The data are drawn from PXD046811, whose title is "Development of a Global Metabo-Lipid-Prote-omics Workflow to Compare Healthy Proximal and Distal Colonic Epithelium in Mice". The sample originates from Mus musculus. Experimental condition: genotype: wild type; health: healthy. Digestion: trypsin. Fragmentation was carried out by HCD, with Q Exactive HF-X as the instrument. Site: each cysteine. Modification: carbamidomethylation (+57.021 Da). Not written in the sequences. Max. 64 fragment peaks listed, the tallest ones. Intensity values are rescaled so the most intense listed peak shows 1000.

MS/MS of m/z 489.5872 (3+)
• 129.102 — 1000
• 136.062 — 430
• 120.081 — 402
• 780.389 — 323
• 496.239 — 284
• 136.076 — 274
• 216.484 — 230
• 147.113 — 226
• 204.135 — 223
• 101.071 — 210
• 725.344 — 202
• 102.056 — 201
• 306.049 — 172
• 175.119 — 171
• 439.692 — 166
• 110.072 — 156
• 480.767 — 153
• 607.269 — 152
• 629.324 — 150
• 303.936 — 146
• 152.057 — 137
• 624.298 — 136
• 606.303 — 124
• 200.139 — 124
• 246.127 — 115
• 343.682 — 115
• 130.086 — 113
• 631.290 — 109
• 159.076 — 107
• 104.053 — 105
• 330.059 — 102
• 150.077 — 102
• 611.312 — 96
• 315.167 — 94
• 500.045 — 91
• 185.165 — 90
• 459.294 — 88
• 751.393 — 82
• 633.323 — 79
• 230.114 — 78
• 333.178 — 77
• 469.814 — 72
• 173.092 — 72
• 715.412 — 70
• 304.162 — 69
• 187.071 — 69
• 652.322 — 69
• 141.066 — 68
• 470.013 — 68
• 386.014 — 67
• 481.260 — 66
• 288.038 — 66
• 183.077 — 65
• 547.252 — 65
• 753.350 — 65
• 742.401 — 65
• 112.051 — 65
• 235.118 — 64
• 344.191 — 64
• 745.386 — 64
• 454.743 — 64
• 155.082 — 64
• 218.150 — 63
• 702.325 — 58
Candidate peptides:
1. ADVKGGTLTQYEGK | confident
Molecular formula: C63H103N17O23; Calculated monoisotopic mass: 1465.7413 Da; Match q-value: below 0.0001; Source protein: UTP--glucose-1-phosphate uridylyltransferase (Ugp2, Q91ZJ5)
Explained peaks:
- y1, 147.113
- y2, 204.135
- y3, 333.178
- y4, 496.239
- y5, 624.298
- y6, 725.344
- b2, 187.071
- b7, 629.324
- b7++, 315.167
- b8, 742.401
- y1-H2O, 129.102
- y1-NH3, 130.086
- y5-NH3, 607.269
- b7-H2O, 611.312
- a2, 159.076
- int. KGGT, 344.191
- immonium Q, 101.071
- immonium E, 102.056
- immonium Y, 136.076